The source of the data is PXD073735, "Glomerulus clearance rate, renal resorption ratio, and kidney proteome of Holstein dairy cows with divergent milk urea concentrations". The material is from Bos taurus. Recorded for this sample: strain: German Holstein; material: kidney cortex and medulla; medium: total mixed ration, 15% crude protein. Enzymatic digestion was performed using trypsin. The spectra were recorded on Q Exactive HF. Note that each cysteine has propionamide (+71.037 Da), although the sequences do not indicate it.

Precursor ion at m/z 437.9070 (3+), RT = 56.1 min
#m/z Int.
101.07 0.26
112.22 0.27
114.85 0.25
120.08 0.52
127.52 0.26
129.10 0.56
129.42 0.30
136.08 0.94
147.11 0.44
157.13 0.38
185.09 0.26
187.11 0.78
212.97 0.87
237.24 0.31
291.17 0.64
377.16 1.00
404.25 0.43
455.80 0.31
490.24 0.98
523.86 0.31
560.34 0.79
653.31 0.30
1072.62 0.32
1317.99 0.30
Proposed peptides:
1. (-17.03)-QHQLYVGVLGSK (confidence 99%)
Mods: cyclisation to pyroglutamate on the N-terminus
Molecular formula: C60H94N16O17
Theoretical neutral mass: 1310.6983 Da
Mass error: +0.7 ppm
Bonds covered: 7 of 11
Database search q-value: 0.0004
Protein's organism: Bos taurus
Observed mass: 1310.699 Da
Residues whose order the peaks leave open: Q1-Q3, G7-V8, G10-S11
Identified fragments: 101.07 immonium Q; 129.10 y1-H2O; 136.08 immonium Y; 147.11 y1; 291.17 y3; 377.16 b3; 404.25 y4; 490.24 b4; 560.34 y6; 653.31 b5